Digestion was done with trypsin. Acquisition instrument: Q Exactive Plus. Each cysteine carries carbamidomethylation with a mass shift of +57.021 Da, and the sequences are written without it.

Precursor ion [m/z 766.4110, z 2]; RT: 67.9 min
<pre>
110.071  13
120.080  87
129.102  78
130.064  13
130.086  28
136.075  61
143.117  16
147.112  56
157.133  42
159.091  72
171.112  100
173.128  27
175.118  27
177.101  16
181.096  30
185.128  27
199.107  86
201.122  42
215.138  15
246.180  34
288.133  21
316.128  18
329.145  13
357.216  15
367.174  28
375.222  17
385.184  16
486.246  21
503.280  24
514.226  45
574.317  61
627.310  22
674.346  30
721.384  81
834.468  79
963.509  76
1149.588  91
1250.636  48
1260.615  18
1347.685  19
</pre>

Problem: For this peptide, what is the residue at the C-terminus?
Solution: Lysine, i.e. K.

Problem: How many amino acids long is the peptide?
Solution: 13 residues in total.

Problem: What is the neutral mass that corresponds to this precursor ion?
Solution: By the relation M = (m/z − 1.00728) × 2, M is 1530.807 Da.

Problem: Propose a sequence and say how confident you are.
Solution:
#1 LAPTWELFAQEVK, probability 99%

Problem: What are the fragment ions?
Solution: 171.112 = internal PT-CO | 1149.588 = y9 | 120.080 = immonium F | 199.107 = internal PT | 721.384 = y6 | 834.468 = y7 | 129.102 = y1-H2O | 963.509 = y8 | 159.091 = immonium W | 574.317 = y5 | 147.112 = y1 | 1250.636 = y10 | 514.226 = internal PTWE | 157.133 = a2 | 246.180 = y2 | 674.346 = y11 2+ | 181.096 = internal PT-H2O | 130.086 = y1-NH3 | 367.174 = internal PTW-H2O | 185.128 = b2 | 503.280 = y4 | 627.310 = internal PTWEL | 288.133 = internal TW | 1347.685 = y11 | 316.128 = internal WE | 375.222 = y3 | 385.184 = internal PTW | 357.216 = y3-H2O | 329.145 = internal AQE

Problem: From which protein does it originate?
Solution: Thioredoxin domain-containing protein (PHATRDRAFT_14990, B7G7A0), residues 174 to 186.

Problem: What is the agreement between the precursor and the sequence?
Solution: Compared with the calculated m/z (766.4114), the error amounts to -0.5 ppm.

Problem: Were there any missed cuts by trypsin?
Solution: No, none.

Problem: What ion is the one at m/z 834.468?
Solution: m/z: 834.468 | Ion: y7 | Description: the last 7 residues (LFAQEVK), charge 1+